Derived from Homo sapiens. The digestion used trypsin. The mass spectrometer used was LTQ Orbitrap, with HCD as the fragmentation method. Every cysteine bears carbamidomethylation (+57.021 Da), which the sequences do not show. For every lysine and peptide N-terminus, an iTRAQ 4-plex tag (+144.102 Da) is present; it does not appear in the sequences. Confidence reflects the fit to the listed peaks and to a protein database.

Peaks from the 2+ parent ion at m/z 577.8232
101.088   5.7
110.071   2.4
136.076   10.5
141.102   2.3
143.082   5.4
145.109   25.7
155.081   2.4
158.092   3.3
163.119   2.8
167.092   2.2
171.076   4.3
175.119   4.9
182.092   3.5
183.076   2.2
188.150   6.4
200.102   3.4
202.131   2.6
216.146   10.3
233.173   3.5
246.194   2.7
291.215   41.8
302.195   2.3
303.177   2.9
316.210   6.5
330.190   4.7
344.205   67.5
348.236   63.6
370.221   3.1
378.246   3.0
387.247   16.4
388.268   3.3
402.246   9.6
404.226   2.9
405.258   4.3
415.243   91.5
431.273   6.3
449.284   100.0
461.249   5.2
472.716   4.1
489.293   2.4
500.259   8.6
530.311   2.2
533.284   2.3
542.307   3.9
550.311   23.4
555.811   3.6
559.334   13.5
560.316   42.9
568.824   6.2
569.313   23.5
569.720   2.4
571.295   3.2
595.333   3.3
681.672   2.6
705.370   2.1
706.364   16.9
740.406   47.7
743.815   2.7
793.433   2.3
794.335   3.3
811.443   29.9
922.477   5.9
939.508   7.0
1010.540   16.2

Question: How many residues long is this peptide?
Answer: A total of 8 residues.

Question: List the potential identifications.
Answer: AQAYQTGK
Conf.: confident

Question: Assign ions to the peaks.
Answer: y3 at 449.284, b3 at 415.243, b2 at 344.205, y2 at 348.236, y5 at 740.406, y4-NH3 at 560.316, y1 at 291.215, y6 at 811.443, intact tag at 145.109, precursor-NH3 2+ at 569.313, b5 at 706.364, a3 at 387.247, y4-H2O at 559.334, Imm-Y at 136.076, b1 at 216.146, y7 at 939.508, a2 at 316.210, a1 at 188.150, y3-H2O at 431.273, precursor-H2O 2+ at 568.824, y7-NH3 at 922.477, y7-H2O 2+ at 461.249, int(QA) at 200.102, y6-H2O at 793.433

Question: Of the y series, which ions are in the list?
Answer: y1, y2, y3, y5, y6 and y7.

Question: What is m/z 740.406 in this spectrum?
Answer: At m/z 740.406 the ion is y5, which denotes the last 5 residues (YQTGK), charge 1+.

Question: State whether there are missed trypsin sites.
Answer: The peptide contains none.

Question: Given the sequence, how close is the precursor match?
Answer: Since the calculated m/z is 577.8240, the error works out to -1.4 ppm.